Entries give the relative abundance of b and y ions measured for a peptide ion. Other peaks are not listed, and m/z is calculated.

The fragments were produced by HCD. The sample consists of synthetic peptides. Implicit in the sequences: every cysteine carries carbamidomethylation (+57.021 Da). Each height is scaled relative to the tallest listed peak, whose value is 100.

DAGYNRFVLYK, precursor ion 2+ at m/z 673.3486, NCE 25
-----
	147.113[50%] <y1+>
	187.071[5%] <b2+>
	244.093[5%] <b3+>
	310.176[80%] <y2+>
	407.156[2%] <b4+>
	412.688[4%] <b7++>
	423.260[29%] <y3+>
	462.222[8%] <b8++>
	470.274[1%] <y7++>
	518.764[11%] <b9++>
	522.329[4%] <y4+>
	551.806[3%] <y8++>
	580.317[18%] <y9++>
	600.296[6%] <b10++>
	615.835[100%] <y10++>
	669.397[3%] <y5+>
	677.300[4%] <b6+>
	824.369[6%] <b7+>
	825.498[2%] <y6+>
	923.437[36%] <b8+>
	939.541[5%] <y7+>
	1036.521[71%] <b9+>
	1159.626[3%] <y9+>
	1199.584[31%] <b10+>
-----

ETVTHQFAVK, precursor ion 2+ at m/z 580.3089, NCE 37
-----
	147.113[100%] <y1+>
	231.098[35%] <b2+>
	246.181[35%] <y2+>
	317.218[17%] <y3+>
	348.669[2%] <b6++>
	365.206[35%] <y6++>
	415.730[36%] <y7++>
	464.287[43%] <y4+>
	465.264[7%] <y8++>
	515.788[8%] <y9++>
	568.273[12%] <b5+>
	592.345[41%] <y5+>
	696.331[18%] <b6+>
	729.404[46%] <y6+>
	830.452[62%] <y7+>
	843.400[19%] <b7+>
	914.437[22%] <b8+>
	929.520[24%] <y8+>
	1013.505[3%] <b9+>
-----

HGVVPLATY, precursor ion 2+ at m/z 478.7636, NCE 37
-----
	182.081[49%] <y1+>
	195.088[24%] <b2+>
	245.642[8%] <b5++>
	283.129[27%] <y2+>
	294.156[47%] <b3+>
	393.224[100%] <b4+>
	490.277[6%] <b5+>
	603.361[29%] <b6+>
	674.398[13%] <b7+>
	775.446[1%] <b8+>
-----

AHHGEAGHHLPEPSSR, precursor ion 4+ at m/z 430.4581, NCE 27
-----
	175.119[3%] <y1+>
	209.103[19%] <b2+>
	223.622[30%] <y4++>
	262.151[5%] <y2+>
	266.617[4%] <b5++>
	302.135[2%] <b6++>
	312.139[13%] <b9+++>
	336.669[14%] <y6++>
	346.162[5%] <b3+>
	349.183[18%] <y3+>
	349.834[10%] <b10+++>
	372.856[2%] <y10+++>
	382.185[4%] <b11+++>
	393.211[2%] <y7++>
	399.176[13%] <b8++>
	403.184[2%] <b4+>
	425.199[13%] <b12+++>
	446.236[100%] <y4+>
	461.741[1%] <y8++>
	467.705[55%] <b9++>
	504.243[4%] <y14+++>
	524.247[49%] <b10++>
	532.226[3%] <b5+>
	558.781[1%] <y10++>
	572.773[2%] <b11++>
	575.278[5%] <y5+>
	594.299[2%] <y11++>
	637.295[10%] <b12++>
	660.285[2%] <b7+>
	672.331[35%] <y6+>
	785.415[2%] <y7+>
	797.344[12%] <b8+>
	934.403[1%] <b9+>
-----

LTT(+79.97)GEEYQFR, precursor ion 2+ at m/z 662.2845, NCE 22
-----
	175.119[23%] <y1+>
	215.139[60%] <b2+>
	322.187[23%] <y2+>
	396.153[43%] <b3+>
	450.246[30%] <y3+>
	453.174[10%] <b4+>
	582.217[37%] <b5+>
	605.742[38%] <y9++>
	613.309[94%] <y4+>
	711.260[20%] <b6+>
	742.352[82%] <y5+>
	871.394[24%] <y6+>
	874.323[12%] <b7+>
	928.416[100%] <y7+>
	1109.430[51%] <y8+>
-----

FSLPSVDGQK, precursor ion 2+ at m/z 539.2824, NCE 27
-----
	147.113[1%] <y1+>
	235.108[16%] <b2+>
	332.193[4%] <y3+>
	348.192[1%] <b3+>
	365.690[31%] <y7++>
	422.232[20%] <y8++>
	447.220[2%] <y4+>
	546.288[2%] <y5+>
	633.320[6%] <y6+>
	730.373[100%] <y7+>
	843.457[11%] <y8+>
	930.489[8%] <y9+>
-----

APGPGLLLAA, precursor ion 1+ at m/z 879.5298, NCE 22
-----
	380.193[3%] <b5+>
	493.277[25%] <b6+>
	606.361[53%] <b7+>
	654.419[18%] <y7+>
	711.440[70%] <y8+>
	719.445[97%] <b8+>
	790.482[100%] <b9+>
	808.493[14%] <y9+>
-----

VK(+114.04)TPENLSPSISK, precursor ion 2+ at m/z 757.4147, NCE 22
-----
	147.113[5%] <y1+>
	234.145[9%] <y2+>
	342.214[45%] <b2+>
	443.261[64%] <b3+>
	531.314[24%] <y5+>
	586.812[9%] <y11++>
	618.346[15%] <y6+>
	640.846[3%] <b11++>
	707.880[15%] <y12++>
	783.400[3%] <b6+>
	845.473[6%] <y8+>
	896.484[7%] <b7+>
	983.516[15%] <b8+>
	1071.568[100%] <y10+>
	1172.616[91%] <y11+>
	1280.684[7%] <b11+>
-----

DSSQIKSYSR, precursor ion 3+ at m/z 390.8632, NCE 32
-----
	175.119[39%] <y1+>
	203.066[12%] <b2+>
	256.627[4%] <y4++>
	262.151[17%] <y2+>
	320.674[16%] <y5++>
	377.216[12%] <y6++>
	425.214[23%] <y3+>
	441.246[26%] <y7++>
	484.762[47%] <y8++>
	512.246[100%] <y4+>
	528.278[18%] <y9++>
	640.341[69%] <y5+>
	753.425[39%] <y6+>
	881.484[2%] <y7+>
-----

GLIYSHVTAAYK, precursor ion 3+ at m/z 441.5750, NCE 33
-----
	147.113[60%] <y1+>
	171.113[42%] <b2+>
	277.153[17%] <y5++>
	284.197[4%] <b3+>
	310.176[41%] <y2+>
	381.213[14%] <y3+>
	395.216[100%] <y7++>
	438.732[76%] <y8++>
	452.250[15%] <y4+>
	520.264[61%] <y9++>
	553.298[52%] <y5+>
	576.806[16%] <y10++>
	652.366[49%] <y6+>
	789.425[18%] <y7+>
	876.457[29%] <y8+>
	1039.521[7%] <y9+>
-----

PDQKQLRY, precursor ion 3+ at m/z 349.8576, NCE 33
-----
	182.081[14%] <y1+>
	213.087[57%] <b2+>
	338.182[42%] <y2+>
	341.146[20%] <b3+>
	354.214[10%] <y5++>
	451.266[97%] <y3+>
	475.756[5%] <y7++>
	579.325[100%] <y4+>
	707.420[54%] <y5+>
-----

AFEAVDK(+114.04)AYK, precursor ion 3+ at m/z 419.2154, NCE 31
-----
	147.113[57%] <y1+>
	219.113[55%] <b2+>
	310.176[52%] <y2+>
	348.155[31%] <b3+>
	369.693[3%] <y5++>
	381.213[49%] <y3+>
	419.193[11%] <b4+>
	454.745[4%] <y7++>
	623.351[35%] <y4+>
	738.378[100%] <y5+>
	837.446[36%] <y6+>
	908.484[30%] <y7+>
	1037.526[5%] <y8+>
-----